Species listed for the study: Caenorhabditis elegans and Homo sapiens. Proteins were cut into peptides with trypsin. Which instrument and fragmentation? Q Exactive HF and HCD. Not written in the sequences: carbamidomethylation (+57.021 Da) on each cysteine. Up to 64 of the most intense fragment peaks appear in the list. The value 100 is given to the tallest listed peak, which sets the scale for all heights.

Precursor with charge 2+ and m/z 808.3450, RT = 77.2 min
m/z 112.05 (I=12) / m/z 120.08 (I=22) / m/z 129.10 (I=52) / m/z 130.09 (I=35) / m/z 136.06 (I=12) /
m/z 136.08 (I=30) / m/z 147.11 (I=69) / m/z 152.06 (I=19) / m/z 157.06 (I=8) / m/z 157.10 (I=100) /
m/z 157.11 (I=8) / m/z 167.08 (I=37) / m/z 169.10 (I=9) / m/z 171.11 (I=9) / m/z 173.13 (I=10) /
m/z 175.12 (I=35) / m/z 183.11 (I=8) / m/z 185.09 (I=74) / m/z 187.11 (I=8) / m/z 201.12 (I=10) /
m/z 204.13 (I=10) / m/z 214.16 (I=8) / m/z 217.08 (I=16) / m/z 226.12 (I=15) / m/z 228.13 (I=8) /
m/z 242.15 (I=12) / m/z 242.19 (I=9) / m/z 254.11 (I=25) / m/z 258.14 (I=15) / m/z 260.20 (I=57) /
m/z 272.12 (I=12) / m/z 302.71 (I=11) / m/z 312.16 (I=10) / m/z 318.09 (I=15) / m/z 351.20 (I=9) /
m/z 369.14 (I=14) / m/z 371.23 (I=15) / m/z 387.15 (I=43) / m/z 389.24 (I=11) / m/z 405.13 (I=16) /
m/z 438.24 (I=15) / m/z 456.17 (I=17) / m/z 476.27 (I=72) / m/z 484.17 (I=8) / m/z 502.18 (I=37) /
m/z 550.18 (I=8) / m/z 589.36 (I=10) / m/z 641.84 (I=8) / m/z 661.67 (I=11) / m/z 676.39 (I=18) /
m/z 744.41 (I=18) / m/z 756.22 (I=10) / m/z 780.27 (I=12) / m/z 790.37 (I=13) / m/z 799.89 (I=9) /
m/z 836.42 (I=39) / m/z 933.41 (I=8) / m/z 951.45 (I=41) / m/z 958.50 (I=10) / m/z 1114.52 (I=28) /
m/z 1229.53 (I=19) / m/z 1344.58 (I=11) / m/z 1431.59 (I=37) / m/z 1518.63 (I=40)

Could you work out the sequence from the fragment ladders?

The precursor's neutral mass is 1614.675 Da, given m/z 808.3450 and charge 2+.

Reading from the C-terminal end, the y series starts at water plus a proton (19.018):
y1 147.11: +128.09 = K
y2 260.20: +113.09 = L/I
y3 389.24: +129.04 = E
y4 476.27: +87.03 = S
y5 589.36: +113.09 = L/I
y6 676.39: +87.03 = S
y7 836.42: +160.03 = C(+57.02)
y8 951.45: +115.03 = D
y9 1114.52: +163.07 = Y
y10 1229.53: +115.01 = D
y12 1431.59: +202.06 = a gap consistent with A + M, or D + S
y13 1518.63: +87.04 = S
From the last y ion to the intact peptide (MH+): 97.05 = P

The b ladder begins at 1.007 (a proton) and is read from the N-terminus:
b2 185.09: +184.08 = a gap consistent with P + S
b3 272.12: +87.03 = S
b4 387.15: +115.03 = D
b5 502.18: +115.03 = D
b7 780.27: +278.09 = a gap consistent with D + Y, or F + M, or M + M(+15.99)

Answer: the peptide is PSSDDYDCSISELK, with calculated mass 1614.672 Da. Telling L from I takes more than these masses.

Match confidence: very high
Matched peaks: 129.10 y1-H2O, 130.09 y1-NH3, 136.08 imm Y, 147.11 y1, 157.10 a2, 167.08 b2-H2O, 173.13 int SI-CO, 183.11 int SI-H2O, 185.09 b2, 201.12 int SI, 217.08 int SE, 242.19 y2-H2O, 254.11 b3-H2O, 260.20 y2, 272.12 b3, 318.09 int SDD, 369.14 b4-H2O, 371.23 y3-H2O, 387.15 b4, 389.24 y3, 405.13 int SSDD, 476.27 y4, 484.17 b5-H2O, 502.18 b5, 589.36 y5, 676.39 y6, 780.27 b7, 836.42 y7, 951.45 y8, 1114.52 y9, 1229.53 y10, 1344.58 y11, 1431.59 y12, 1518.63 y13